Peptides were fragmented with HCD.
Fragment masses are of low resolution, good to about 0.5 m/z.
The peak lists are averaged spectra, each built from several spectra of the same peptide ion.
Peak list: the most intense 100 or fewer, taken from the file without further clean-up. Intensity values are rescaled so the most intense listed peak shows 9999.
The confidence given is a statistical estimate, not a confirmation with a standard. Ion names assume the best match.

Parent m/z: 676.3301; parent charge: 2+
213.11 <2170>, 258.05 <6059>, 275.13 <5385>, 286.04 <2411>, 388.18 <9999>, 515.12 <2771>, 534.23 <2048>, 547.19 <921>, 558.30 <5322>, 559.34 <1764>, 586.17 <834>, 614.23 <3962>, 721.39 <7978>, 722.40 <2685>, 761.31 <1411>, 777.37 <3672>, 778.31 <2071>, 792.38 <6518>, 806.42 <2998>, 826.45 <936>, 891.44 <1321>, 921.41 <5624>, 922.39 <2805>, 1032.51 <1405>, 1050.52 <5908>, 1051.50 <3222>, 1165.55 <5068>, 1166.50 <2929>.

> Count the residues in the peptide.
The peptide has 11 residues.

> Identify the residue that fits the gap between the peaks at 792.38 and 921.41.
With a residue mass of 129.04, glutamate (E) matches the gap of 129.03.

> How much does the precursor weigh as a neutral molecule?
1350.646 Da, the result of (m/z minus 1.00728) times 2.

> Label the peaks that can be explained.
y_2: 275.13
y_3: 388.18
y_5: 558.30
y_6: 721.39
y_7: 792.38
y_8: 921.41
y_9: 1050.52
y_10: 1165.55
y_2-NH3: 258.05
y_9-H2O: 1032.51
y_5 M+1: 559.34
y_6 M+1: 722.40
y_8 M+1: 922.39
y_9 M+1: 1051.50
y_10 M+1: 1166.50

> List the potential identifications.
WDEEAYAVLQK (99%)

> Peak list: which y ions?
y2, y3, y5, y6, y7, y8, y9 and y10.

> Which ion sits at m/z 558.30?
You are looking at y_5 at m/z 558.30, which corresponds to the last 5 residues (AVLQK), charge 1+.